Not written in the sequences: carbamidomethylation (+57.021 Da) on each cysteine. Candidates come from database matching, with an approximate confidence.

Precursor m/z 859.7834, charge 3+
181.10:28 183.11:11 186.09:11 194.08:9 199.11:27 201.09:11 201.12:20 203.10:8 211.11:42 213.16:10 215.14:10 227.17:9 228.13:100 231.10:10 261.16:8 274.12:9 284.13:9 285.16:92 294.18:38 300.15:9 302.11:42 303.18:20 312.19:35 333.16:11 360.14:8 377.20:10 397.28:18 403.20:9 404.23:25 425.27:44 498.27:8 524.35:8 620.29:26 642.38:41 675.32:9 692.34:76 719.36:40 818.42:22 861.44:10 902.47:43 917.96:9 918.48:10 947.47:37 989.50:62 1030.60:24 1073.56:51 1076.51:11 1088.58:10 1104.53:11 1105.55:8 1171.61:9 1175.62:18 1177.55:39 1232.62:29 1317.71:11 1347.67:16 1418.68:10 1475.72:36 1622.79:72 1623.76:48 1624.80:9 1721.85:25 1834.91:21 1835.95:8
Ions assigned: 303.18 = y3; 692.34 = y6; 902.47 = y8; 989.50 = y9; 1104.53 = y10; 1232.62 = y11; 1347.67 = y12; 1418.68 = y13; 1475.72 = y14; 1622.79 = y15; 1721.85 = y16; 861.44 = y16 2+; 1834.91 = y17; 917.96 = y17 2+; 1175.62 = y22 2+; 228.13 = b2; 285.16 = b3; 1073.56 = b20 2+; 675.32 = y6-NH3; 211.11 = b2-NH3; 181.10 = internal PT-H2O; 186.09 = internal QG; 199.11 = internal PT; 213.16 = internal LV; 215.14 = internal TI; 227.17 = internal IL; 294.18 = internal PTI-H2O; 312.19 = internal PTI; 333.16 = internal QGF; 425.27 = internal PTIL; 524.35 = internal PTILV
Best hit: VQGFPTILVFGADKDSPIPYEGAR [0.99]
PTMs: none; Calculated monoisotopic mass: 2576.3275 Da; Precursor error: +0.3 ppm; Neutral mass: 2576.328 Da

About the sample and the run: organism=Glycine max. Sample conditions: material: leaf; setting: growth chamber, vermiculite; time: 28 days after planting. The proteins underwent trypsin digestion. The instrument in this experiment was Q Exactive HF.